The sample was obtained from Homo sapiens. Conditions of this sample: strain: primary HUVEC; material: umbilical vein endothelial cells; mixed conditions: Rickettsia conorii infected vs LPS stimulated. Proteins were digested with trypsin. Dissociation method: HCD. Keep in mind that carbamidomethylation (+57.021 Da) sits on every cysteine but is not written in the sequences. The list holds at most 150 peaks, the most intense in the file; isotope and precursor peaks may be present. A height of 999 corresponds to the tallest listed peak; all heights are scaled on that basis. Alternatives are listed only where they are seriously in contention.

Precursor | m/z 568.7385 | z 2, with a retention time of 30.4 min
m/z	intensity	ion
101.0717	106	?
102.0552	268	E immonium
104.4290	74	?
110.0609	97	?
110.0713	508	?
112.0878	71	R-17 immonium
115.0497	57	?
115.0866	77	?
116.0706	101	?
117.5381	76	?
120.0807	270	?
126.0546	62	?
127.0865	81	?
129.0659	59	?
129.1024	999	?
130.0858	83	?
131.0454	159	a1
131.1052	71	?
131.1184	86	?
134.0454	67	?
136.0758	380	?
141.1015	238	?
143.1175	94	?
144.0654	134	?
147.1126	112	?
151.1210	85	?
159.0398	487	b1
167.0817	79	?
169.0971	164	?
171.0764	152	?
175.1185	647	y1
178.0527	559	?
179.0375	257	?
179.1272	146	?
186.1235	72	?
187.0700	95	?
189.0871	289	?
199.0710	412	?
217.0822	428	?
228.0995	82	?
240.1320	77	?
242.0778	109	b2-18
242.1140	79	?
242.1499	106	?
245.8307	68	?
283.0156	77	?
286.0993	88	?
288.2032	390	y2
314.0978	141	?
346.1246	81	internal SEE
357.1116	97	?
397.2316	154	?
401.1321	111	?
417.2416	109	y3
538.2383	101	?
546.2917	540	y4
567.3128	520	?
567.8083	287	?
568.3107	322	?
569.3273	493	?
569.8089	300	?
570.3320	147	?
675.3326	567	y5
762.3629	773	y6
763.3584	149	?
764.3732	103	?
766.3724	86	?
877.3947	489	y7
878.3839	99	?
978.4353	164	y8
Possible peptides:
* [+43.0058]-DTDSEEEIR - 99%
Molecular formula: C43H69N13O23
Calculated monoisotopic mass: 1135.4629 Da
Precursor error: -0.4 ppm